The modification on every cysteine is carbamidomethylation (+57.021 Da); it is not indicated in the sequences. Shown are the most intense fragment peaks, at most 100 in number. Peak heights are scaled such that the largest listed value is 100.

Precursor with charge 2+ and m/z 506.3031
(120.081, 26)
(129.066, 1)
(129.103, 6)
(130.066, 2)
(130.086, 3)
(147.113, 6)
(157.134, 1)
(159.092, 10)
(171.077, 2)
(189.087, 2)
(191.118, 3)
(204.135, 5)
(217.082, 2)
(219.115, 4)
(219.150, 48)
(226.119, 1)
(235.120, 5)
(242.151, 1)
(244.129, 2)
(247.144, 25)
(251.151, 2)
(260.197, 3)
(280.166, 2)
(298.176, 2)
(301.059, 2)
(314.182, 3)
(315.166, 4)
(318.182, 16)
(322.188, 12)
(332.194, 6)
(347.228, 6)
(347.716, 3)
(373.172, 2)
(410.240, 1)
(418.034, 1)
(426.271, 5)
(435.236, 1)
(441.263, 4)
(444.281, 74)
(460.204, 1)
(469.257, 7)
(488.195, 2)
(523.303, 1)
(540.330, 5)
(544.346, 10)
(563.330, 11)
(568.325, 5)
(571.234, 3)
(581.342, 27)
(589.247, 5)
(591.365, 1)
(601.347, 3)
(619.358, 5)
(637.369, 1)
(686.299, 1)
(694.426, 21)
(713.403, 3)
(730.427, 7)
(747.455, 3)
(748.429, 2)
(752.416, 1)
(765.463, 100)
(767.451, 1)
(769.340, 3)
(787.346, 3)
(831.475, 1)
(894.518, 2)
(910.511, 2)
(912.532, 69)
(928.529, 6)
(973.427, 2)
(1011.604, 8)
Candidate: VFALHPSLK
Assignment confidence: very high, 99%
Alternative assignments: none in contention
Modifications: none; Formula: C49H78N12O11; Matched intensity: 82%; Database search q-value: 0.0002; Neutral mass: 1010.592 Da; Stretches of unproven order: none
Fragment ions: imm F at 120.081; y1-H2O at 129.103; y1-NH3 at 130.086; y1 at 147.113; int FA-CO at 191.118; int FA at 219.115; a2 at 219.150; int HP at 235.120; b2 at 247.144; int LH at 251.151; y2 at 260.197; int PSL-H2O at 280.166; int PSL at 298.176; b3 at 318.182; int ALH at 322.188; y3 at 347.228; y6^2+ at 347.716; y4-H2O at 426.271; int LHPS at 435.236; y4 at 444.281; int FALH at 469.257; a5 at 540.330; y5-H2O at 563.330; b5 at 568.325; y5 at 581.342; y6 at 694.426; y7-H2O at 747.455; y7-NH3 at 748.429; b7 at 752.416; y7 at 765.463; y8-H2O at 894.518; y8 at 912.532; prec at 1011.604

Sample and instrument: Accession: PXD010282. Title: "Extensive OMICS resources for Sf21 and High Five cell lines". The study covers Spodoptera frugiperda and Trichoplusia ni. Conditions of this sample: strain: High Five; material: cells; extract: tryptic peptides, high pH reversed-phase prefractionated; method: MaxQuant Andromeda peak list, HCD FTMS. Enzymatic digestion was performed using trypsin. Fragment peaks have been charge-reduced to 1+ wherever their charge could be determined.